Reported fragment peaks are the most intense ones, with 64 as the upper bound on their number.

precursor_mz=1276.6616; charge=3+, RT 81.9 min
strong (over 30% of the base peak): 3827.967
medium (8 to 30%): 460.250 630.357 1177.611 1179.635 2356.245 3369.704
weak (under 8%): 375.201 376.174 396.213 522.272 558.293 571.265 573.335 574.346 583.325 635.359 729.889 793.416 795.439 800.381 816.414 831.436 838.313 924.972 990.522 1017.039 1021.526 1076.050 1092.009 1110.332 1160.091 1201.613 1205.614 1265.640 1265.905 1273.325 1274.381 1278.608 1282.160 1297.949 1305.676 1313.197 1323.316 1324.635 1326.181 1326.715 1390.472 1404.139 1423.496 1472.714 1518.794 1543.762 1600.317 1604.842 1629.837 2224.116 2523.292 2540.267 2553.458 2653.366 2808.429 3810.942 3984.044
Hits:
1) NLFFIYKDAPFDPNIALSTGQGLQGVDIYGLPSTR, good
PTMs: none
Molecular formula: C177H267N43O52
Calculated monoisotopic mass: 3826.9570 Da
Mass error: +1.6 ppm
Backbone bonds with an ion: 13 of 34
Observed mass: 3826.963 Da
Residues the ladder does not order: N1-F3, Y6-I15, A16-L17, S18-G22, G25-V26, D27-I28, P32-R35
Interpreted peaks:
mz,ion
375.201,b3
460.250,y4
522.272,b4
573.335,y5
630.357,y6
635.359,b5
729.889,y14-NH3++
793.416,y7
924.972,y18++
990.522,b17++
1017.039,y20++
1021.526,y9
1076.050,b19-NH3++
1177.611,y11
1205.614,b22++
1305.676,y12
1326.181,b24++
2523.292,b23
3827.967,p

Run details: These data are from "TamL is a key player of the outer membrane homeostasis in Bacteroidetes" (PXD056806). The sample analysed here came from Flavobacterium johnsoniae. Digestion: trypsin. Instrument: timsTOF Pro.